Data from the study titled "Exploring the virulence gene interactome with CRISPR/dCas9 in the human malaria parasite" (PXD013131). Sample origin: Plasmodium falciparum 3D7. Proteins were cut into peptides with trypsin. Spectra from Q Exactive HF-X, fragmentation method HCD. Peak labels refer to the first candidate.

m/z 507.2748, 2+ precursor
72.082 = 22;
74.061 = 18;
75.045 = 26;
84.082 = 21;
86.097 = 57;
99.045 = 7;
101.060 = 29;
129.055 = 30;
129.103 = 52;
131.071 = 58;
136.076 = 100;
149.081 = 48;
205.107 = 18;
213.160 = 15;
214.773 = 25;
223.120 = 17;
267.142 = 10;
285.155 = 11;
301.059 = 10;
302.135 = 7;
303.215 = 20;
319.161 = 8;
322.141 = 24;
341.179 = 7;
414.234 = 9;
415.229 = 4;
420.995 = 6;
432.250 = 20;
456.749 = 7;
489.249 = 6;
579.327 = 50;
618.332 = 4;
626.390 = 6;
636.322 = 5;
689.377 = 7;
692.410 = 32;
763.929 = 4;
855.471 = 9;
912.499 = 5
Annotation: y2 +KR = 303.215, y3 +E = 432.250, y4 +F = 579.327, y5 +I = 692.410, y6 +Y = 855.471, y7 +G = 912.499, y7^2 = 456.749, b3 +TGY = 322.141, y3-17 = 415.229, a1 = 74.061, Imm-K-17 = 84.082, Imm-L/I = 86.097, Imm-Y = 136.076
Potential peptides:
- TGYIFEKR [very high, 99%]
Chemical formula: C47H72N12O13 | Theoretical neutral mass: 1012.5342 Da | Matched intensity: 45% | Protein match: Pre-mRNA-processing factor 19 (PF3D7_0308600, O77325) | Protein's organism: Plasmodium falciparum | Measured neutral mass: 1012.535 Da | Order not fixed by the main ion series: K7-R8